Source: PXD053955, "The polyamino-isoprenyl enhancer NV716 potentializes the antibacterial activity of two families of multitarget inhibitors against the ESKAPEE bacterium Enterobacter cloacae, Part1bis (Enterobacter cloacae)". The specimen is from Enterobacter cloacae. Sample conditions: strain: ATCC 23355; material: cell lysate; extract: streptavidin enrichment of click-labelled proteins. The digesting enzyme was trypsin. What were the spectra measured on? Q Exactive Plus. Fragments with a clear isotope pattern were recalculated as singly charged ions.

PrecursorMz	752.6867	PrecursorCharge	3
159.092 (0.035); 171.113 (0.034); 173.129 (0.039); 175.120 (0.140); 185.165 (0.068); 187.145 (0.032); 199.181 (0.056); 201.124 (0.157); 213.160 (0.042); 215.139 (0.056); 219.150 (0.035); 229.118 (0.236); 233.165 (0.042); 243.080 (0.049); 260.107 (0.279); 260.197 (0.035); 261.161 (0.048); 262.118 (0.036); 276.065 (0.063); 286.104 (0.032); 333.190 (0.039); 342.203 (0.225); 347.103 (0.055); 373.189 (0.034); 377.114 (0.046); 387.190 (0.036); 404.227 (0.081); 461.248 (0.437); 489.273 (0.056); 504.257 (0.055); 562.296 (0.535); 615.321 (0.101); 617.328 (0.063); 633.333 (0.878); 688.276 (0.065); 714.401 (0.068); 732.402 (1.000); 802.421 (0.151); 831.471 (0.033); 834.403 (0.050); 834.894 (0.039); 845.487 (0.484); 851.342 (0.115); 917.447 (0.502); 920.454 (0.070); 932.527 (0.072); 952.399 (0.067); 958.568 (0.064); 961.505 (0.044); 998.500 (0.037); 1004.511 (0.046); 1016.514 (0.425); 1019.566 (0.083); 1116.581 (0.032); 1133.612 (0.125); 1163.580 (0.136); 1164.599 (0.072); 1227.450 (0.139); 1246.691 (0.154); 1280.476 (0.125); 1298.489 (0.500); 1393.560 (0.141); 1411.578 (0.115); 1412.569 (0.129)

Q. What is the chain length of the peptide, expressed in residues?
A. Residue count: 22.

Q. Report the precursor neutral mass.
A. Using (m/z − 1.00728) × 3, the mass is 2255.038 Da.

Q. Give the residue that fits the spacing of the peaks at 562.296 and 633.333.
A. Taking the difference yields 71.037, in agreement with alanine (A), residue mass 71.037.

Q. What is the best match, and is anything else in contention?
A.
1. LTGDN(+0.98)GEYTC(+57.02)DALIVATGASAR	95%

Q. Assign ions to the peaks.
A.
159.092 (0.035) [?]; 171.113 (0.034) [internal VA]; 173.129 (0.039) [?]; 175.120 (0.140) [y1]; 185.165 (0.068) [internal IV-CO]; 187.145 (0.032) [a2]; 199.181 (0.056) [?]; 201.124 (0.157) [?]; 213.160 (0.042) [internal IV]; 215.139 (0.056) [b2]; 219.150 (0.035) [?]; 229.118 (0.236) [?]; 233.165 (0.042) [?]; 243.080 (0.049) [?]; 260.107 (0.279) [?]; 260.197 (0.035) [?]; 261.161 (0.048) [?]; 262.118 (0.036) [?]; 276.065 (0.063) [internal C(+57.02)D]; 286.104 (0.032) [?]; 333.190 (0.039) [y3]; 342.203 (0.225) [?]; 347.103 (0.055) [internal C(+57.02)DA]; 373.189 (0.034) [?]; 377.114 (0.046) [internal TC(+57.02)D]; 387.190 (0.036) [b4]; 404.227 (0.081) [y4]; 461.248 (0.437) [y5]; 489.273 (0.056) [?]; 504.257 (0.055) [?]; 562.296 (0.535) [y6]; 615.321 (0.101) [y7-H2O]; 617.328 (0.063) [?]; 633.333 (0.878) [y7]; 688.276 (0.065) [b7]; 714.401 (0.068) [?]; 732.402 (1.000) [y8]; 802.421 (0.151) [?]; 831.471 (0.033) [?]; 834.403 (0.050) [?]; 834.894 (0.039) [?]; 845.487 (0.484) [y9]; 851.342 (0.115) [b8]; 917.447 (0.502) [?]; 920.454 (0.070) [?]; 932.527 (0.072) [?]; 952.399 (0.067) [b9]; 958.568 (0.064) [y10]; 961.505 (0.044) [?]; 998.500 (0.037) [?]; 1004.511 (0.046) [?]; 1016.514 (0.425) [?]; 1019.566 (0.083) [?]; 1116.581 (0.032) [?]; 1133.612 (0.125) [?]; 1163.580 (0.136) [?]; 1164.599 (0.072) [?]; 1227.450 (0.139) [b11]; 1246.691 (0.154) [?]; 1280.476 (0.125) [b12-H2O]; 1298.489 (0.500) [b12]; 1393.560 (0.141) [b13-H2O]; 1411.578 (0.115) [b13]; 1412.569 (0.129) [?]

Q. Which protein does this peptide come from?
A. Thioredoxin reductase (trxB, A0A7H8UIK8), residues 97 to 118.